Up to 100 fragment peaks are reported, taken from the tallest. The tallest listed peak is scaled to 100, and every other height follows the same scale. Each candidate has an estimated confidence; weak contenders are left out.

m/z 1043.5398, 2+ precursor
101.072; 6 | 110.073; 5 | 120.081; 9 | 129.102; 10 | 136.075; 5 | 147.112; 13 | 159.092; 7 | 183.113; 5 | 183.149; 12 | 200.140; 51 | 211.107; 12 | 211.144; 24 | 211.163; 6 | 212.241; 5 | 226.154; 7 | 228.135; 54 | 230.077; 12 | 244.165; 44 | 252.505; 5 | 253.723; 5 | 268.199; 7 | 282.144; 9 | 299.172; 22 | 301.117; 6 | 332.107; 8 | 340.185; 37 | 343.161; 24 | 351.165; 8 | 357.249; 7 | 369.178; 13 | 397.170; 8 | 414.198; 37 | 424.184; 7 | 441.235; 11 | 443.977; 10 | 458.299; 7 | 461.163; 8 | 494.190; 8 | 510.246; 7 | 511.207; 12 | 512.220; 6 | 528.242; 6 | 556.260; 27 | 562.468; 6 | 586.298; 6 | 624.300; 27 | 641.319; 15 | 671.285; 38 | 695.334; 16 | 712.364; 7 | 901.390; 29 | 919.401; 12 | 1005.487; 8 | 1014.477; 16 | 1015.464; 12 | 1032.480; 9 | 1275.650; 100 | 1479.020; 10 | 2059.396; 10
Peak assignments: {"120.081": "imm(F)", "129.102": "y1-H2O", "147.112": "y1", "183.149": "int PL-CO", "200.140": "a2", "211.107": "b2-NH3", "211.144": "int PL", "226.154": "y2-H2O", "228.135": "b2", "230.077": "int DN", "244.165": "y2", "282.144": "b3-NH3", "299.172": "b3", "301.117": "int ADN", "332.107": "int TDD", "340.185": "int PLE", "343.161": "int DNL", "357.249": "y3", "397.170": "b4-NH3", "414.198": "b4", "441.235": "int PLET", "458.299": "y4", "528.242": "b5", "556.260": "int PLETD", "624.300": "b6-NH3", "641.319": "b6", "671.285": "int PLETDD", "695.334": "b7-NH3", "712.364": "b7", "1275.650": "y11"}
Call: NLADNLAVPLETDDFTLPK, probability 99%
Molecular formula: C93H148N22O32
Calculated monoisotopic mass: 2085.0630 Da
Precursor error: +1.0 ppm
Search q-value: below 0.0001
Stretches of unproven order: N1-L2, P9-F15

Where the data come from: The sample: material: cell pellet. Proteins were proteolysed with trypsin. Mass spectrometer used: Q Exactive.